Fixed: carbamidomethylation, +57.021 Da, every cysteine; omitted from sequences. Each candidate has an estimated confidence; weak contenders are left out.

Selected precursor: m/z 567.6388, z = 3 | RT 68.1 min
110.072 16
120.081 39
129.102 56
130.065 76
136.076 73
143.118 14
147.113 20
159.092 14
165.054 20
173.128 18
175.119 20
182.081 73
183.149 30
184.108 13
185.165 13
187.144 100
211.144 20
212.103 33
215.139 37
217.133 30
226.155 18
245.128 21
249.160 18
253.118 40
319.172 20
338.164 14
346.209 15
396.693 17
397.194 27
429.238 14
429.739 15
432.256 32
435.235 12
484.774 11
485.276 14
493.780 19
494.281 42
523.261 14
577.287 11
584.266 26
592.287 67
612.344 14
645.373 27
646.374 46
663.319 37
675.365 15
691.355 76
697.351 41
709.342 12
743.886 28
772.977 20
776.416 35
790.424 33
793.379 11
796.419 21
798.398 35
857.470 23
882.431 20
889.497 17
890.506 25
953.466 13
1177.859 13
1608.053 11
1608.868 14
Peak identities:
175.119 y1
319.172 y3
432.256 y4
592.287 y5
691.355 y6
790.424 y7
743.886 y13++
215.139 b2
798.398 b7
187.144 a2
584.266 internal-PKDQD
697.351 internal-PKDQDI
Match: TLPKDQDIVVCLSGR [99%]
Mods: only the fixed ones
Molecular formula: C72H125N21O24S
Calculated mass: 1699.8927 Da
Error: +1.1 ppm
Intensity explained: 29%
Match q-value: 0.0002
Protein match: Tryptophan synthase (A0A0F7SQ36)
Taxon: Phaffia rhodozyma

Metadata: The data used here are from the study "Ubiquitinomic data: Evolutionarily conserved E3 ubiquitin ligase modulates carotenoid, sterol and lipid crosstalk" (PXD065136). Source species: Phaffia rhodozyma. Sample conditions: strain: CBS 6938; material: cells; time: 12 h culture; extract: K-ε-GG ubiquitin remnant peptide enrichment. Enzyme used for proteolysis: trypsin. Mass spectrometer Q Exactive HF-X, fragmentation HCD.